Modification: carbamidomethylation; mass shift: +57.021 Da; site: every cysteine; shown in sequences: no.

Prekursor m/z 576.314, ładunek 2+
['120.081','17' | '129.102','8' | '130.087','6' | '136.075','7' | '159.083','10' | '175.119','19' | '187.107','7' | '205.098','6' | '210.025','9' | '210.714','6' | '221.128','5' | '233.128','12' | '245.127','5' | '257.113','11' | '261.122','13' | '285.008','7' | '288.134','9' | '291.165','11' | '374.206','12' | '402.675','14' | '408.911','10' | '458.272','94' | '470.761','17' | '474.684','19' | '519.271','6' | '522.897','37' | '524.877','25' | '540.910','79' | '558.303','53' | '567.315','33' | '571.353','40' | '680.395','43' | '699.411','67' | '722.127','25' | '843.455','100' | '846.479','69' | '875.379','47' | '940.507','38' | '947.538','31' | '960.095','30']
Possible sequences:
* FGTFQLPVSR: very high
Modifications: none | Theoretical neutral mass: 1150.6135 Da | Backbone bonds with an ion: 6 of 9 | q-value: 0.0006 | From protein: Selenoprotein O (CHLRE_16g648900v5, A0A2K3CSS8) | Residues: 276-285 | Protein's organism: Chlamydomonas reinhardtii | Order taken from the database: F1-G2, P7-S9
Interpreted peaks:
y1: 175.119
y4: 458.272
y5: 571.353
y6: 699.411
y7: 846.479
y8: 947.538
b2: 205.098
y2-NH3: 245.127
b3-H2O: 288.134
p-H2O++: 567.315
Imm-F: 120.081

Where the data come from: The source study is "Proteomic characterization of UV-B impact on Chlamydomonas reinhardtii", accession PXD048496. The origin of the sample is Chlamydomonas reinhardtii. Proteins were digested with trypsin. Which instrument? Q Exactive HF.